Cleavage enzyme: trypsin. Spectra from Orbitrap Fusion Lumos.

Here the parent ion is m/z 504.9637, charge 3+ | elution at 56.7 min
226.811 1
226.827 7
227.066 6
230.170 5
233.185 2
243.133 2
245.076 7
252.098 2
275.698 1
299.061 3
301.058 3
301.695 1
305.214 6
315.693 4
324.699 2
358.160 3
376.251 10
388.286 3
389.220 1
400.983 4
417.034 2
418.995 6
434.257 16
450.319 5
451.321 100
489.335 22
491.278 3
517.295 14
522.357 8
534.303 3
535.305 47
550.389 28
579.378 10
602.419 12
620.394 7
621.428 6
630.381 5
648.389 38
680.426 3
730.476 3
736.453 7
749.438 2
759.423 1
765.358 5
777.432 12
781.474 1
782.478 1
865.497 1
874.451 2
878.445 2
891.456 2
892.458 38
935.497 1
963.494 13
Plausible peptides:
#1 [+304.2071]-ETLEDAVK[+304.2071] (0.99)
Chemical formula: C54[13C]14H115N11[15N]4O22
Monoisotopic mass: 1511.8692 Da
Bond coverage: 7 of 7
Observed mass: 1511.869 Da
Residues whose order the peaks leave open: none
What each peak is: y1 451.321; y2 550.389; y2 2+ 275.698; y3 621.428; y4 736.453; y5 865.497; b1 434.257; b2 535.305; b3 648.389; b4 777.432; b5 892.458; b6 963.494; b2-H2O 517.295; b3-H2O 630.381; b4-H2O 759.423; b5-H2O 874.451; a3 620.394; a4 749.438; a6 935.497; int. ED-H2O 227.066; int. LE 243.133; int. ED 245.076; int. LED 358.160; whole tag 305.214